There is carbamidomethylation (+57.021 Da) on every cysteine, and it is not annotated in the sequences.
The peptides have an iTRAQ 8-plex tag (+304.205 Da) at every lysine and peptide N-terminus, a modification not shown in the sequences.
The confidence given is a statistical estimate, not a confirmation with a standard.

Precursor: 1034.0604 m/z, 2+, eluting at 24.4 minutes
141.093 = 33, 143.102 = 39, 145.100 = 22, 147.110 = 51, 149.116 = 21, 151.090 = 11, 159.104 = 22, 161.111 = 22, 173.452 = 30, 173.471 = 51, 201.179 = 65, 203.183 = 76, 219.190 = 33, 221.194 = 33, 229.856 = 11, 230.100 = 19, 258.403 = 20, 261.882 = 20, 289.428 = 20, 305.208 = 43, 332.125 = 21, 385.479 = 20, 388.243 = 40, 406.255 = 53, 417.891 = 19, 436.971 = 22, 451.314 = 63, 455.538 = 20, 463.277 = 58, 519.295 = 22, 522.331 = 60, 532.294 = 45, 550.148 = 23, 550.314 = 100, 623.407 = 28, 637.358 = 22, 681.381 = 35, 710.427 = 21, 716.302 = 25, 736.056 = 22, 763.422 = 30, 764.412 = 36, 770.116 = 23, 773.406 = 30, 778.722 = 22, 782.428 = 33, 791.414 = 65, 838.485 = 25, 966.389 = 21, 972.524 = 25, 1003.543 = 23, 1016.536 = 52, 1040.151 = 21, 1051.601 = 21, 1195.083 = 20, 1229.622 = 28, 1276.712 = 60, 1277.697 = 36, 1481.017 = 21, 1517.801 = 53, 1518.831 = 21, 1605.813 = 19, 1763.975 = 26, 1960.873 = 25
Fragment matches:
  550.314 b3
  791.414 b6
  451.314 y1
  1276.712 y11
  463.277 b2
  1517.801 y14
  406.255 b1
  1016.536 b9
  532.294 b3-H2O
  305.208 intact tag
  773.406 b6-H2O
  763.422 a6
  623.407 y3
  1229.622 b12
  838.485 y5
  1051.601 y8
  710.427 y4
Best candidate: TGSPGSPGAGGVQSTAK
Probability: 0.99
Alternative assignments: none found
Chemical formula: C73[13C]14H147N25[15N]2O30
Theoretical neutral mass: 2066.1218 Da
Intensity explained: 37%
From protein: Dynein light intermediate chain (DYNC1LI2, A0A8D0X6Z5)
Observed mass: 2066.106 Da

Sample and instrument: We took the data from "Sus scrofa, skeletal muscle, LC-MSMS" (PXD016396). Taxon: Sus scrofa domesticus. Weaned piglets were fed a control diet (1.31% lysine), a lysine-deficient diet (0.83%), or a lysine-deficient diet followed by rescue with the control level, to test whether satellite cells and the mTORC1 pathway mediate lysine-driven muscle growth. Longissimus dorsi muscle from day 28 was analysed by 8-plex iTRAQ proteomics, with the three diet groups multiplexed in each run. Experimental condition: run type: fraction series; strain: Duroc x Landrace x Large White crossbred; material: longissimus dorsi skeletal muscle; multiplexed diets: control (1.31% lysine), lysine deficiency (0.83% lysine), lysine rescue, pooled reference; fraction: 12. For digestion, trypsin was used. The instrument in this experiment was Orbitrap Fusion; ions were fragmented by HCD.